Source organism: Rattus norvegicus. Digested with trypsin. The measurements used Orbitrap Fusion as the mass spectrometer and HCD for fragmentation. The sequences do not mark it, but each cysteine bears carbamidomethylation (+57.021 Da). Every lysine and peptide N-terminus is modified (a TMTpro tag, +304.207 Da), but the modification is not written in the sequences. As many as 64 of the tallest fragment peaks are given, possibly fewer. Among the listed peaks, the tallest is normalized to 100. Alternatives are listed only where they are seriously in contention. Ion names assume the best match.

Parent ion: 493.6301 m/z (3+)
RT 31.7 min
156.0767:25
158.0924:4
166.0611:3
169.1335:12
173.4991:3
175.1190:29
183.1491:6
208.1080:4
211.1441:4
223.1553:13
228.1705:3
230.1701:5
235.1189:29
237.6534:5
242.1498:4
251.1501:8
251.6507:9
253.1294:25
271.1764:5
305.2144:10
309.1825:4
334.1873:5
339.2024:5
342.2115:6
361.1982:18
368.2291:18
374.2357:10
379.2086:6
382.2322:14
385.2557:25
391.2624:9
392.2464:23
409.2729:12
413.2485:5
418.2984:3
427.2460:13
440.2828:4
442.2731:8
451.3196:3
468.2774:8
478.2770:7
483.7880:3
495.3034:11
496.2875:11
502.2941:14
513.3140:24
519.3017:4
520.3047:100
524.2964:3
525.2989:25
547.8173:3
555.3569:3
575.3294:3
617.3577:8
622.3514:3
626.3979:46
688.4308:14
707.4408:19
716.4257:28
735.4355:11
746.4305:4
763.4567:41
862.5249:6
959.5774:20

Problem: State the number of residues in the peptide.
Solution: 10 amino acid residues.

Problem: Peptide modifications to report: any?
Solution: No, none.

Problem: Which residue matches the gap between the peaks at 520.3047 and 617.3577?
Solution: The spacing of 97.0530 matches proline (P), whose residue mass is 97.0528.

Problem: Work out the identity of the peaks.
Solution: 175.12 [y1]; 385.26 [y3]; 513.31 [y4]; 626.40 [y5]; 763.46 [y6]; 382.23 [y6²⁺]; 862.52 [y7]; 959.58 [y8]; 392.25 [b1]; 520.30 [b2]; 617.36 [b3]; 716.43 [b4]; 427.25 [b5²⁺]; 483.79 [b6²⁺]; 547.82 [b7²⁺]; 158.09 [y1-NH3]; 271.18 [y2-NH3]; 368.23 [y3-NH3]; 495.30 [y4-H2O]; 496.29 [y4-NH3]; 746.43 [y6-NH3]; 502.29 [b2-H2O]; 688.43 [a4]; 183.15 [internal PL-CO]; 211.14 [internal PL]; 223.16 [internal HI-CO]; 242.15 [internal IQ]; 251.15 [internal HI]; 334.19 [internal PVH]; 339.20 [internal IQP]; 379.21 [internal HIQ]; 478.28 [internal VHIQ]; 575.33 [internal PVHIQ]; 305.21 [tag ion]

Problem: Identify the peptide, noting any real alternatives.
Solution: SQPVHIQPLR (prob. 0.99)

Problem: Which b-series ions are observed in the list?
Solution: b1, b2, b3, b4, b5, b6 and b7.

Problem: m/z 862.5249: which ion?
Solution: m/z 862.5249 is labelled y7, which refers to the last 7 residues (VHIQPLR), charge 1+.

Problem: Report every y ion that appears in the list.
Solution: y1, y3, y4, y5, y6, y7 and y8.

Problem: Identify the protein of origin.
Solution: Growth factor receptor-bound protein 10 (Grb10, P0CE43), residues 58 to 67.